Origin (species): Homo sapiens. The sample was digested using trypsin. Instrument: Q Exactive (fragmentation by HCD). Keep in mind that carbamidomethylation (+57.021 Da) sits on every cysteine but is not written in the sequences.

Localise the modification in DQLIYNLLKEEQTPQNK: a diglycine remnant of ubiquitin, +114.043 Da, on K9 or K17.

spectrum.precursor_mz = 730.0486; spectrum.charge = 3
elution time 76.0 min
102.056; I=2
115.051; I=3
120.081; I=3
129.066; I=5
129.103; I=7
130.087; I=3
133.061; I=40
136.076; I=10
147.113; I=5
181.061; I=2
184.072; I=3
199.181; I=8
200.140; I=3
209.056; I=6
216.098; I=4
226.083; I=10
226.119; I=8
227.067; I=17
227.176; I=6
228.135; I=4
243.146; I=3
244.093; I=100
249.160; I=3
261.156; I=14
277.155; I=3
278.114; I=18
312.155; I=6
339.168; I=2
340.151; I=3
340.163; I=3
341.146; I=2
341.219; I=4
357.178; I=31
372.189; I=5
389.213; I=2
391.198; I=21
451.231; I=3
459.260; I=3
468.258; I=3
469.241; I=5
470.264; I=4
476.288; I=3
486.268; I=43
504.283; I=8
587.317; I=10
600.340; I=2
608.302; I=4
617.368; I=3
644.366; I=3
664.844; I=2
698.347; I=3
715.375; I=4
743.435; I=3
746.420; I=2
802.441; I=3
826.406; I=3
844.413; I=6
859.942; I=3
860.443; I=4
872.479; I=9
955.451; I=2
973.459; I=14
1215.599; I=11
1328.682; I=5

K9 bears the modification, and the peptide is DQLIYNLLK(+114.04)EEQTPQNK. Modification at K9 explains y4 at 486.268, y5 at 587.317 and y8 at 973.459; modification at K17 does not.

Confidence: 99%
Matched peaks:
147.113: y1
261.156: y2
389.213: y3
486.268: y4
587.317: y5
715.375: y6
844.413: y7
973.459: y8
1215.599: y9
608.302: y9^2
1328.682: y10
664.844: y10^2
859.942: y13^2
244.093: b2
357.178: b3
470.264: b4
129.103: y1-H2O
130.087: y1-NH3
243.146: y2-H2O
372.189: y3-NH3
468.258: y4-H2O
469.241: y4-NH3
698.347: y6-NH3
826.406: y7-H2O
955.451: y8-H2O
226.083: b2-H2O
227.067: b2-NH3
339.168: b3-H2O
340.151: b3-NH3
216.098: a2
199.181: int LI-CO
200.140: int NL-CO
226.119: int PQ
227.176: int LI
228.135: int NL
249.160: int IY-CO
277.155: int IY
278.114: int YN
340.163: int PQN
341.219: int NLL
391.198: int IYN
504.283: int LIYN
102.056: Imm-E
136.076: Imm-Y
860.443: y13^2 13C